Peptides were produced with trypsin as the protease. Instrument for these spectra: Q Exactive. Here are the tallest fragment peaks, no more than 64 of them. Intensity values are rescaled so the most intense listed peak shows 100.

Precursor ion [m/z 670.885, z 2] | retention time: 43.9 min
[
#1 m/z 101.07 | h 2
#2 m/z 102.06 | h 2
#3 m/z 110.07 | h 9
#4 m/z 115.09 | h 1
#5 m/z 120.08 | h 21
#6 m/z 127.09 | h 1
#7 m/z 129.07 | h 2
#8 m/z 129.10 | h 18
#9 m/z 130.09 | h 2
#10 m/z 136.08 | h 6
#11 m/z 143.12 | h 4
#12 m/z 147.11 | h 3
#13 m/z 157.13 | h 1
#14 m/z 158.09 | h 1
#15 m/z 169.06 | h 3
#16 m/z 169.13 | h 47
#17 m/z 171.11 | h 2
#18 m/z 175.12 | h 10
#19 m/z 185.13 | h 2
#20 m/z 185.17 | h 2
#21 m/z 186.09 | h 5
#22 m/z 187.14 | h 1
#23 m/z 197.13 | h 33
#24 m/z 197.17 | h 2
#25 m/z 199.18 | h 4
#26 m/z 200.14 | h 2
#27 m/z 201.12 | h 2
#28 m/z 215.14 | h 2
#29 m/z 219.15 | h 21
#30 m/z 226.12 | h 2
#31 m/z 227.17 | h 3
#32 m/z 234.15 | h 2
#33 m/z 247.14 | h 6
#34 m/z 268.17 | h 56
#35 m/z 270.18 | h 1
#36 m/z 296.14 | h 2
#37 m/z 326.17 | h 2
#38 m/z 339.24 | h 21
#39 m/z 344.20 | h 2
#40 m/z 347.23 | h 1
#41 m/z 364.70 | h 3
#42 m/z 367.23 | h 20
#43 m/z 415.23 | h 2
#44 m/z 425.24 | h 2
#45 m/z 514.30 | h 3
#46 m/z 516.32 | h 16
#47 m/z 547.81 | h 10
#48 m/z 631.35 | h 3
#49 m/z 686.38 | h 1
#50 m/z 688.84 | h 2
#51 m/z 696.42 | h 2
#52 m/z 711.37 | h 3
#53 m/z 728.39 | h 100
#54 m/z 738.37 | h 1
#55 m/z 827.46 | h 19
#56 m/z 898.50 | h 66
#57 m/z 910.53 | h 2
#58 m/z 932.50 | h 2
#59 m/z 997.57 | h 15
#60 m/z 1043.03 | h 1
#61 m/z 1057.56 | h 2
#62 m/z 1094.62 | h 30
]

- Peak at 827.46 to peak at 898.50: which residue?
  The spacing comes out at 71.04. That corresponds to alanine (A), residue mass 71.04.

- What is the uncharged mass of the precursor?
  Subtract 1.00728 from the m/z and multiply the result by 2: 1339.755 Da.

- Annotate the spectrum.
  175.12 is y1+ | 516.32 is y4+ | 631.35 is y5+ | 728.39 is y6+ | 364.70 is y6++ | 827.46 is y7+ | 898.50 is y8+ | 997.57 is y9+ | 1094.62 is y10+ | 547.81 is y10++ | 247.14 is b2+ | 344.20 is b3+ | 514.30 is b5+ | 158.09 is y1-NH3+ | 711.37 is y6-NH3+ | 219.15 is a2+ | 143.12 is int VA-CO | 169.13 is int VP-CO | 171.11 is int VA | 197.13 is int VP | 268.17 is int PVA | 270.18 is int VAV | 326.17 is int PDI | 367.23 is int VPVA | 425.24 is int VPDI | 102.06 is immonium E | 120.08 is immonium F

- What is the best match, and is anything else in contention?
  FVPVAVPDIVER
Probability: 0.99